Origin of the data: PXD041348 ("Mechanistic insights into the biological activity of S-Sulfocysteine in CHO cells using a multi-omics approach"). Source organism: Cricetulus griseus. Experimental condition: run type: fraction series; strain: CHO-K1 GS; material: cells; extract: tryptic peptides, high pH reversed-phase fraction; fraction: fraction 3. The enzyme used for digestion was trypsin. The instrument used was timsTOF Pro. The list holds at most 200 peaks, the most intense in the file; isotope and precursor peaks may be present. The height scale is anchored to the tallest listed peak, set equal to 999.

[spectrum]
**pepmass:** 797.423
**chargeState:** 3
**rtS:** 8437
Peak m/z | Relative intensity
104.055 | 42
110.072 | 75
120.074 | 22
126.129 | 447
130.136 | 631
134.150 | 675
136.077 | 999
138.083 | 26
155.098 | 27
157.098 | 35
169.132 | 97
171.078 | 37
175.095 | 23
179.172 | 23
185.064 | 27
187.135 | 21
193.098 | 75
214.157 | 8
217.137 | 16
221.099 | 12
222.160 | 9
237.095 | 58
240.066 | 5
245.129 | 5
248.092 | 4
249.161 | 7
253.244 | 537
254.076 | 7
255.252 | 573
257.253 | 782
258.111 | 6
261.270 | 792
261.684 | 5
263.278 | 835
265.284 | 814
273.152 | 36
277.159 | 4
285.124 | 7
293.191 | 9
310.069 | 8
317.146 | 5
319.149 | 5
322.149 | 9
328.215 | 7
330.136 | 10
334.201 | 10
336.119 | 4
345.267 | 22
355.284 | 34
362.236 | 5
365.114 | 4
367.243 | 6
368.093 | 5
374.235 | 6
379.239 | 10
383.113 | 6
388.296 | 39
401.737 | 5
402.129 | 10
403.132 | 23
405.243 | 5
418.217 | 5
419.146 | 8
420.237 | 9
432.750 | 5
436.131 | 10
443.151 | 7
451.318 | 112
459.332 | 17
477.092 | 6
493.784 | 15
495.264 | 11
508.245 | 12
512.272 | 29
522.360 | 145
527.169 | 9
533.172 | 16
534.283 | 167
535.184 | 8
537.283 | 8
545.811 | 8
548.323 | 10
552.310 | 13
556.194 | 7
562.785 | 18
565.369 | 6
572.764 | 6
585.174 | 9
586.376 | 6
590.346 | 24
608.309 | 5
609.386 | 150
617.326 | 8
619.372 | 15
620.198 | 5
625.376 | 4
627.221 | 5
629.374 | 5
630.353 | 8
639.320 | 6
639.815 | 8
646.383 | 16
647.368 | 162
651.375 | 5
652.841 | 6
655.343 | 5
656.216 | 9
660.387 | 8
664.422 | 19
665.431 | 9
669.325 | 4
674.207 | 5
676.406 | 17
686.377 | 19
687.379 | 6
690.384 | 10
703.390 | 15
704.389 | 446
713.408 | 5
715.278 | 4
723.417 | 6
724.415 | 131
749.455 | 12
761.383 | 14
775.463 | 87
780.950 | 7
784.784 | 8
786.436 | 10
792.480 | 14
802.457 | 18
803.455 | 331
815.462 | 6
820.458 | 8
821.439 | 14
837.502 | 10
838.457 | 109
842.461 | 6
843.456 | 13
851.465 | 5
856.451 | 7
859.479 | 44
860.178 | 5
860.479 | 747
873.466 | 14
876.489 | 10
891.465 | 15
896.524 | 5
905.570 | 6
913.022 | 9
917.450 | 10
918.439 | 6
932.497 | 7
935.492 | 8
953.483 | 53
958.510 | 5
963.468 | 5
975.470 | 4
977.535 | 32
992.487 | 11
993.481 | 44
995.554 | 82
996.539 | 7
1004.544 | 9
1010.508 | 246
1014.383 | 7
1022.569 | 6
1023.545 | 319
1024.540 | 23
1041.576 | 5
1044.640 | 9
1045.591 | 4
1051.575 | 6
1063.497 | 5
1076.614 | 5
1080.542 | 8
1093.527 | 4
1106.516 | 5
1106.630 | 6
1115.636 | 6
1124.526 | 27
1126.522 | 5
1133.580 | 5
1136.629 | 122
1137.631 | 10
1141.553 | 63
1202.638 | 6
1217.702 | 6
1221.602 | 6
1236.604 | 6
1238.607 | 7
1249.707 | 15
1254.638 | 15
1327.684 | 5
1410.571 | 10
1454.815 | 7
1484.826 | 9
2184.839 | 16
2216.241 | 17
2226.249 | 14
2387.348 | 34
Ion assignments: [(451.318, "y1 +K[+304.2071]"), (522.360, "y2 +A"), (261.684, "y2++"), (609.386, "y3 +S"), (724.415, "y4 +D"), (838.457, "y5 +N"), (953.483, "y6 +D"), (1010.508, "y7 +G"), (1141.553, "y8 +M"), (1254.638, "y9 +L"), (534.283, "b2 +[+304.2071]-ND"), (647.368, "b3 +L"), (704.389, "b4 +G"), (803.455, "b5 +V"), (860.479, "b6 +G"), (1023.545, "b7 +Y"), (1136.629, "b8 +L"), (1249.707, "b9 +L"), (820.458, "y5-H2O"), (821.439, "y5-NH3"), (992.487, "y7-H2O"), (993.481, "y7-NH3"), (1124.526, "y8-NH3"), (1236.604, "y9-H2O"), (686.377, "b4-H2O"), (786.436, "b5-NH3"), (842.461, "b6-H2O"), (843.456, "b6-NH3"), (619.372, "a3"), (775.463, "a5"), (157.098, "int GV"), (104.055, "Imm-M"), (136.077, "Imm-Y"), (126.129, "reporter ion"), (130.136, "reporter ion"), (134.150, "reporter ion"), (687.379, "b4-H2O isotope"), (1024.540, "b7 isotope"), (1137.631, "b8 isotope")]
Putative peptide: [+304.2071]-NDLGVGYLLMGDNDSAK[+304.2071]
Probability: 0.99
PTMs: a TMTpro tag on the N-terminus and a TMTpro tag on K17; Elemental formula: C91[13C]14H170N22[15N]4O34S; Theoretical neutral mass: 2389.2445 Da; Measured neutral mass: 2389.247 Da; Residues whose order the peaks leave open: N1-D2